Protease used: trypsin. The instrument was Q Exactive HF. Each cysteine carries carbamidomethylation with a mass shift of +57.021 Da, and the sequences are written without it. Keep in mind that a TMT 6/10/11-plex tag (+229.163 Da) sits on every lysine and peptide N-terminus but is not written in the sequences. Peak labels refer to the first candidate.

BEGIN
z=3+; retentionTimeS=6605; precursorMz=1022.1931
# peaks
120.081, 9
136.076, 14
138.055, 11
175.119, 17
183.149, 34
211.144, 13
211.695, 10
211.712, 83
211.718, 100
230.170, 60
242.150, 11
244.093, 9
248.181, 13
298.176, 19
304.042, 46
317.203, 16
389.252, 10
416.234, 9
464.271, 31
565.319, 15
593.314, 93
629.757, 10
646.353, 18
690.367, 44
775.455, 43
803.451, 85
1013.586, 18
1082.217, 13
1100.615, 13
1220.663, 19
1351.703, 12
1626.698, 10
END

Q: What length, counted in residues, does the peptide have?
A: Its length is 25 residues.

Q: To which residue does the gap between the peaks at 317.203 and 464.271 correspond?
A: The gap comes to 147.068. The residue that fits is phenylalanine (F), residue mass 147.068.

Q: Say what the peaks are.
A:
imm. F	120.081
imm. Y	136.076
y1+	175.119
int(PL-CO)	183.149
int(PL)	211.144
intact tag	230.170
int(QL)	242.150
int(DQ)	244.093
int(PIS)	298.176
b1+	317.203
y3+	389.252
b2+	464.271
a3+	565.319
b3+	593.314
y5+	646.353
b4+	690.367
a5+	775.455
b5+	803.451
b7+	1013.586
b8+	1100.615
y10+	1220.663
y11+	1351.703

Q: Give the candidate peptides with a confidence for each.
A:
* SFEPLPISPSDDQAMGYQLLQETIR | 0.99

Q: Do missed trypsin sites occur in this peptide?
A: It has none.